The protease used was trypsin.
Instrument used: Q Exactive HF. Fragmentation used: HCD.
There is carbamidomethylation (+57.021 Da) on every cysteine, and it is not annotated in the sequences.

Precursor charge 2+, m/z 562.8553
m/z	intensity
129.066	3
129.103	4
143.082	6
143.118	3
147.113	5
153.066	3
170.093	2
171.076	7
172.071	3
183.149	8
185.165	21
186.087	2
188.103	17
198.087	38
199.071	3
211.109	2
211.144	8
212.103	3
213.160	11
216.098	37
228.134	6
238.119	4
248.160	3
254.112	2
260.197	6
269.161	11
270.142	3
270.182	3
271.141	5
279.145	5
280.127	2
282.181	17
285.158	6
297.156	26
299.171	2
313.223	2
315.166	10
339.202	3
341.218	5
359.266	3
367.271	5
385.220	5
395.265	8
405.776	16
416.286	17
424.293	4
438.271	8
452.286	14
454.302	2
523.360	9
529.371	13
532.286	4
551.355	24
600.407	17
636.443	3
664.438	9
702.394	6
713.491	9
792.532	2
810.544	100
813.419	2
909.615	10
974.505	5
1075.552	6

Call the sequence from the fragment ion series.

The precursor m/z of 562.8553 at charge 2+ translates to a neutral mass of 1123.696 Da.

The y ions, taken from the C-terminus, build up from water plus a proton (19.018):
y1 147.113: +128.095 = K
y2 260.197: +113.084 = L/I
y3 359.266: +99.069 = V
y4 416.286: +57.020 = G
y5 529.371: +113.085 = L/I
y6 600.407: +71.036 = A
y7 713.491: +113.084 = L/I
y8 810.544: +97.053 = P
y9 909.615: +99.071 = V
Step from the last y ion to MH+: 215.09 = tentatively N + T, or Q + S, order unknown

From the N-terminus, the b series, with one proton (1.007) as its origin:
b2 216.098: +215.091 = tentatively N + T, or Q + S, order unknown
b3 315.166: +99.068 = V

Combined: <215.091>VPLALGVLK. These steps give only the mass of each gap. L = Leu or Ile.

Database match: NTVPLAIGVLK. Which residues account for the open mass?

Gap 215.091 -> NT (215.091)
Its calculated mass is 1123.696 Da, and the precursor gives 1123.696.

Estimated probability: 99%
Ion assignments: y1-18 129.103 | y1 147.113 | PL-28 internal 183.149 | VL-28 internal 185.165 | a2 188.103 | b2-18 198.087 | b2-17 199.071 | PL internal 211.144 | VL internal 213.160 | b2 216.098 | y2 260.197 | IGV internal 270.182 | PLA internal 282.181 | b3-18 297.156 | b3 315.166 | AIGV internal 341.218 | y3 359.266 | PLAI internal 395.265 | y8^2 405.776 | y4 416.286 | PLAIG internal 452.286 | y5 529.371 | PLAIGV internal 551.355 | y6 600.407 | y7 713.491 | y8 810.544 | y9 909.615